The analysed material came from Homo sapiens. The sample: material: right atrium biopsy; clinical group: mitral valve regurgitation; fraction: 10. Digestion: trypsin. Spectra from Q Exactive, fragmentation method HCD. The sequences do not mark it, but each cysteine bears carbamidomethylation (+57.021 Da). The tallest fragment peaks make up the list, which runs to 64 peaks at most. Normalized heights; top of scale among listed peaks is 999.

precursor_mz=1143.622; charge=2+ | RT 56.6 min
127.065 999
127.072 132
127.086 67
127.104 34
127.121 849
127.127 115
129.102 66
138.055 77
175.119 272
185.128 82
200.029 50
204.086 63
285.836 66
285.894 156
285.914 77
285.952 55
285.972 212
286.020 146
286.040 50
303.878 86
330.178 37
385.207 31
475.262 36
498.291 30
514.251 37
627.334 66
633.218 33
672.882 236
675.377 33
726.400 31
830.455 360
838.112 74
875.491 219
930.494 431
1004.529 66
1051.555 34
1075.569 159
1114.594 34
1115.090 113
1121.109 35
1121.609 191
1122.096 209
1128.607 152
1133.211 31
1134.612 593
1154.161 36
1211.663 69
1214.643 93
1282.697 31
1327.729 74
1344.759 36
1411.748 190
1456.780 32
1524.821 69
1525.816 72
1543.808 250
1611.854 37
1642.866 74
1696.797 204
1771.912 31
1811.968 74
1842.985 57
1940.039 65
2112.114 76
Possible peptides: {"LALEAEVSELRAELSSLQTAR": "firm, 99%"}
Matched intensity: 47%
Species: Homo sapiens
Observed mass: 2285.229 Da
Peak identities: 175.119 (y1), 475.262 (y4), 675.377 (y6), 875.491 (y8), 1004.529 (y9), 1075.569 (y10), 1344.759 (y12), 672.882 (y12(2+)), 830.455 (y15(2+)), 930.494 (y17(2+)), 1051.555 (y19(2+)), 185.128 (b2), 498.291 (b5), 627.334 (b6), 726.400 (b7), 1211.663 (b11), 1282.697 (b12), 1411.748 (b13), 1524.821 (b14), 1611.854 (b15), 1811.968 (b17), 1940.039 (b18), 2112.114 (b20), 330.178 (y3-NH3), 1214.643 (y11-NH3), 1327.729 (y12-NH3), 1456.780 (y13-NH3), 1543.808 (y14-NH3), 1642.866 (y15-NH3), 1771.912 (y16-NH3), 1134.612 (p-H2O(2+)), 385.207 (internal ALEA), 1525.816 (b14 isotope)